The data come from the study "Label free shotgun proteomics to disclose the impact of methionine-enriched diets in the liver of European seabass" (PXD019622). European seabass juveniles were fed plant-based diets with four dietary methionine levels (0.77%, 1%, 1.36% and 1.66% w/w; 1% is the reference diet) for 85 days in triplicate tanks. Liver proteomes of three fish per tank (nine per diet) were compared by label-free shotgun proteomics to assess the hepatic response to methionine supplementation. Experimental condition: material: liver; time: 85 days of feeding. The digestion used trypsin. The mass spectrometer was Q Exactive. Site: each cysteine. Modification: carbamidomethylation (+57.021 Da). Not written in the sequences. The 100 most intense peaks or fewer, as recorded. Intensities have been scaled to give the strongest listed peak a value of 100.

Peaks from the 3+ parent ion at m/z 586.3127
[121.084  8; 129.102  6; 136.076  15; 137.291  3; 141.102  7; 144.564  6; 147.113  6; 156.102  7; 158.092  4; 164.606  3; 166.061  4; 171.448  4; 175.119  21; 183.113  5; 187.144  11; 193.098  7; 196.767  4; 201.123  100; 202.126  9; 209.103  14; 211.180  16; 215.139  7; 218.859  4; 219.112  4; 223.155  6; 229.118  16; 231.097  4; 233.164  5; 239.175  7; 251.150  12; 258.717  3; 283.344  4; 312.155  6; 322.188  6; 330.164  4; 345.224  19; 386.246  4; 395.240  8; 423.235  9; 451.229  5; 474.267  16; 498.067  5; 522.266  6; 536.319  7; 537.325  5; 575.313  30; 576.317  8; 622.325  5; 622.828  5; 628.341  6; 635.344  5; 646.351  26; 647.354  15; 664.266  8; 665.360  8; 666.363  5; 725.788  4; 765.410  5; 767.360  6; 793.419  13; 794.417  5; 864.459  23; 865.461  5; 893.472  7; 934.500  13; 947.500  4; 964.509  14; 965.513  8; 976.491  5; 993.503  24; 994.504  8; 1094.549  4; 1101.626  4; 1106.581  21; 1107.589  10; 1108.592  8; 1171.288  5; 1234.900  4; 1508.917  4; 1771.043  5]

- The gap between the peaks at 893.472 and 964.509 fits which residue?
  They sit 71.037 apart, and that matches alanine (A) (residue mass 71.037).

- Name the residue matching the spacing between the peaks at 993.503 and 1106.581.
  Measured gap 113.078 versus residue mass 113.084: a match to leucine or isoleucine (L/I).

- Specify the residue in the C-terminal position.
  R, arginine.

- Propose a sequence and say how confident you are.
  1. DLTLAHLEAFATEGLR | high, 99%

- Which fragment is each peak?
  175.119,y1
345.224,y3
474.267,y4
575.313,y5
646.351,y6
793.419,y7
864.459,y8
993.503,y9
1106.581,y10
622.325,y11^2
229.118,b2
330.164,b3
893.472,b8
964.509,b9
158.092,y1-NH3
628.341,y6-H2O
312.155,b3-H2O
201.123,a2
187.144,internal LT-CO
209.103,internal AH
215.139,internal LT
219.112,internal AF
223.155,internal HL-CO
231.097,internal TE
251.150,internal HL
322.188,internal LAH
423.235,internal TLAH
451.229,internal AHLE
202.126,a2 M+1
576.317,y5 M+1
622.828,y11^2 M+1
647.354,y6 M+1
794.417,y7 M+1
865.461,y8 M+1
965.513,b9 M+1
994.504,y9 M+1
1107.589,y10 M+1
1108.592,y10 M+2

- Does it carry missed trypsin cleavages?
  There are none.

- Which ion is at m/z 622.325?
  Assignment for m/z 622.325: y11^2, i.e. the last 11 residues (HLEAFATEGLR), charge 2+.

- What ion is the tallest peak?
  m/z 201.123 is identified as a2, representing the first 2 residues (DL), charge 1+, minus CO.

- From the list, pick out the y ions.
  y1, y3, y4, y5, y6, y7, y8, y9, y10 and y11.